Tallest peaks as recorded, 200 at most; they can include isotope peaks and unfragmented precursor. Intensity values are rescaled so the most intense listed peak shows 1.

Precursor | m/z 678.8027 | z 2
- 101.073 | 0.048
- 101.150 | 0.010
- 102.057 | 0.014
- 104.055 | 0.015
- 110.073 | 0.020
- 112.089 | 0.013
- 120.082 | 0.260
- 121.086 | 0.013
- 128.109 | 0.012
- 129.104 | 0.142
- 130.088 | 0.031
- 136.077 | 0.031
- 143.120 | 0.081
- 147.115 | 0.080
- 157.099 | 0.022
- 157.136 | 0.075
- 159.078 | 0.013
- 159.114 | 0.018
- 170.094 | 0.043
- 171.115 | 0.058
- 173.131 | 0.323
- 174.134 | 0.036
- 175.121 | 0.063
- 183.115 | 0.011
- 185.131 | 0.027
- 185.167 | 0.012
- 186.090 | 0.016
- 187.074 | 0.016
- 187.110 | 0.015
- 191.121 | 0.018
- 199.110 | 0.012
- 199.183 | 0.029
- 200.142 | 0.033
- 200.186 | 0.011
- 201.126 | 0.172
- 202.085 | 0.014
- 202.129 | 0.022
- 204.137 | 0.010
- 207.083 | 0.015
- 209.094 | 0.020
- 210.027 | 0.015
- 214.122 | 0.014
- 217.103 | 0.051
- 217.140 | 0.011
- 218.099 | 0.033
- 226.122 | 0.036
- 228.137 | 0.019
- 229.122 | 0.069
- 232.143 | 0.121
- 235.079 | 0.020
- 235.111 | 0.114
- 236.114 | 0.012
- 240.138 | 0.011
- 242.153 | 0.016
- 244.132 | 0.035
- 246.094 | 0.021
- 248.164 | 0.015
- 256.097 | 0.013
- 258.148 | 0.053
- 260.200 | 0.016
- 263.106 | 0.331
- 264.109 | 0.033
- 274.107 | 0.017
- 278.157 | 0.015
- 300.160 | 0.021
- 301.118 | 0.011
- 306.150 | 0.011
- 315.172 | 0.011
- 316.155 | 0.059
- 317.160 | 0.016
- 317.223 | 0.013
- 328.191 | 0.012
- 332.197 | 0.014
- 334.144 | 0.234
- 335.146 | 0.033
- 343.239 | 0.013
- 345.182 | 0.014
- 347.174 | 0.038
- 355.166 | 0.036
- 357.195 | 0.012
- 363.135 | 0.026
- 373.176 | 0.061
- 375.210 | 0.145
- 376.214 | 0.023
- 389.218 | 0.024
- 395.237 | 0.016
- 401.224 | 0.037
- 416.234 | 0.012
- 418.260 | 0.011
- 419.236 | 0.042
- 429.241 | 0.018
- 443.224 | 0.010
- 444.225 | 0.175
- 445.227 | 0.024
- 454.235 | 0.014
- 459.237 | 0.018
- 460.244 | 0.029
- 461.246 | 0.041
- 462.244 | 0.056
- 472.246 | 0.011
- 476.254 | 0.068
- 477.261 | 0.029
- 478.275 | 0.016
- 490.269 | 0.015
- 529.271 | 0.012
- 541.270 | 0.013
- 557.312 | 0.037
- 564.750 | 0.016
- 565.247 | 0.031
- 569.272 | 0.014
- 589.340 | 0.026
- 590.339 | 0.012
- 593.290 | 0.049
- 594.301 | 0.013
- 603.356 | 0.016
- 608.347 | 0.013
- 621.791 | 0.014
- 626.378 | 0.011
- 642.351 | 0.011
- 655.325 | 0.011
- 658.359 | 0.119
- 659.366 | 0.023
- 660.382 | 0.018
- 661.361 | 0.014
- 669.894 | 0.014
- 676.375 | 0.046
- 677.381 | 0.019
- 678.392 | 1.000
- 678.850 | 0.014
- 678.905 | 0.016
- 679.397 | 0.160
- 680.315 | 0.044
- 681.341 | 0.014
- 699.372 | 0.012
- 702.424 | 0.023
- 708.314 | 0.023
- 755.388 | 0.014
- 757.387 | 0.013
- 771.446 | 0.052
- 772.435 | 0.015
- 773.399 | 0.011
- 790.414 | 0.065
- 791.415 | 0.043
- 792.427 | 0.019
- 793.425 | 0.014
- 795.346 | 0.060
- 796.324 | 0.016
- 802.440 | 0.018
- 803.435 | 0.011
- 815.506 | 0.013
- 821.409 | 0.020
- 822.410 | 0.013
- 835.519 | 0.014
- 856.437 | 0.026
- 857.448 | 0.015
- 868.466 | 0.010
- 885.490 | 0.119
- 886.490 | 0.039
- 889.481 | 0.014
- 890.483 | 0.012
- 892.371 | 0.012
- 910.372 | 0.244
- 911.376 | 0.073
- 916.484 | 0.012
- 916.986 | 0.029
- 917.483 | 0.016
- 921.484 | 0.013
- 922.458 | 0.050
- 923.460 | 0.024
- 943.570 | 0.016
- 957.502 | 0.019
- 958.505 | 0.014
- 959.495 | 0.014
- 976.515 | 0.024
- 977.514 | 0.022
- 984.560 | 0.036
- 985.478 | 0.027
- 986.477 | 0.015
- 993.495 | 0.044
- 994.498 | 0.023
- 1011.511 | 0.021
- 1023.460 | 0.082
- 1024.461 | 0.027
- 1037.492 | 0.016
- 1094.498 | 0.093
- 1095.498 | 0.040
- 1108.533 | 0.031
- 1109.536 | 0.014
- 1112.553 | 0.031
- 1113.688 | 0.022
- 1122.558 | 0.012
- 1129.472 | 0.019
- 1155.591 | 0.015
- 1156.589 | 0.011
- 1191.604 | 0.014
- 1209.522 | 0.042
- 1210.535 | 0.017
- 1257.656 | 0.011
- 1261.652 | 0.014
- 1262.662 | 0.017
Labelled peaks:
104.055 → imm M
120.082 → imm F
121.086 → imm F isotope
129.104 → y1-H2O
130.088 → y1-NH3
147.115 → y1
235.111 → a2
236.114 → a2 isotope
263.106 → b2
264.109 → b2 isotope
278.157 → y2
300.160 → DAI internal
306.150 → a3
334.144 → b3
335.146 → b3 isotope
375.210 → y3
376.214 → y3 isotope
462.244 → y4
593.290 → y5
795.346 → y7
892.371 → y8-H2O
910.372 → y8
911.376 → y8 isotope
1023.460 → y9
1024.461 → y9 isotope
1094.498 → y10
1095.498 → y10 isotope
1209.522 → y11
1210.535 → y11 isotope
Peptide call: FDAIDDSMSPMK
ID confidence: confident, 98%
Mass error: +12.6 ppm
Share of listed intensity explained: 28%
Cleavages seen: 10 of 11
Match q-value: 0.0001
Protein match: 2-succinyl-5-enolpyruvyl-6-hydroxy-3-cyclohexene-1-carboxylate synthase (menD, A0AB35FZZ4)
Residues: 198-209
Looks chimeric with: TVDLVDKADVSVNSLSGGQK, 3+, precursor 678.03. Ions: b2 201.126, b3 316.155, y3 332.197, y4 389.218, b4 429.241, y5 476.254, y6 589.340, y7 676.375, y8 790.414, y9 889.481, b9 957.502, y10 976.515, y13 1261.652

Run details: Experimental condition: material: bacterial cells; medium: meat simulation medium; time: exponential growth phase. Digest: trypsin. The instrument was Q Exactive HF-X, and the fragmentation method was HCD.